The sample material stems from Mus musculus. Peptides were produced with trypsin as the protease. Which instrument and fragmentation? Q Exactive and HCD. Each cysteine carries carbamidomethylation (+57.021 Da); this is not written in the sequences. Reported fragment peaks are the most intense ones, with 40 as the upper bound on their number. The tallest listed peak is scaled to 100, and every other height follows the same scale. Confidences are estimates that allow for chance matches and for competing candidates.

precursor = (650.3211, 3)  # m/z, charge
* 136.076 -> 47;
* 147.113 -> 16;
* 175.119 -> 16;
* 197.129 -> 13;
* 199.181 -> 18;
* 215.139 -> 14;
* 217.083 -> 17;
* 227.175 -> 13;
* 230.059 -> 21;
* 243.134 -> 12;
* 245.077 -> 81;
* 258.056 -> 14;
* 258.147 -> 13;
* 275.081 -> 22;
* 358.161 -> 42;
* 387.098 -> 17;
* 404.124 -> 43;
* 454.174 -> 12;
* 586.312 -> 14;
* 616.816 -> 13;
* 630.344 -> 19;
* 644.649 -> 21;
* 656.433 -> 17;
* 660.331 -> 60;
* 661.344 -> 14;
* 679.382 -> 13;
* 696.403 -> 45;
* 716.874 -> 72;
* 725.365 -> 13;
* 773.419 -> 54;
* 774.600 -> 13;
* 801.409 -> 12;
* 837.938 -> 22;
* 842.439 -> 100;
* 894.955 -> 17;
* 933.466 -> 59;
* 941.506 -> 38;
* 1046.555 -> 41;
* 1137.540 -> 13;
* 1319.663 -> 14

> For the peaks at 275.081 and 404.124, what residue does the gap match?
Here the gap is 129.043, a match for glutamate (E) with its residue mass of 129.043.

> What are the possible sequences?
* CNEIISWLDKNQTAEK - 99%

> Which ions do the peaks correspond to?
[(716.874, "y(12)^2"), (660.331, "y(11)^2"), (933.466, "y(8)"), (773.419, "y(13)^2"), (404.124, "b(3)"), (1046.555, "y(9)"), (837.938, "y(14)^2"), (275.081, "b(2)"), (644.649, "prec-17^3"), (199.181, "int II-28"), (387.098, "b(3)-17"), (894.955, "y(15)^2"), (147.113, "y(1)"), (258.056, "b(2)-17"), (215.139, "int EI-28"), (1319.663, "y(11)"), (616.816, "y(10)^2"), (258.147, "y(2)-18"), (227.175, "int II"), (801.409, "y(7)-17"), (243.134, "int EI")]

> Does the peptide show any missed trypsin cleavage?
The number of missed sites is 1: after K10.

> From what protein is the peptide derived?
Heat shock cognate 71 kDa protein (Hspa8, P63017), residues 574 to 589.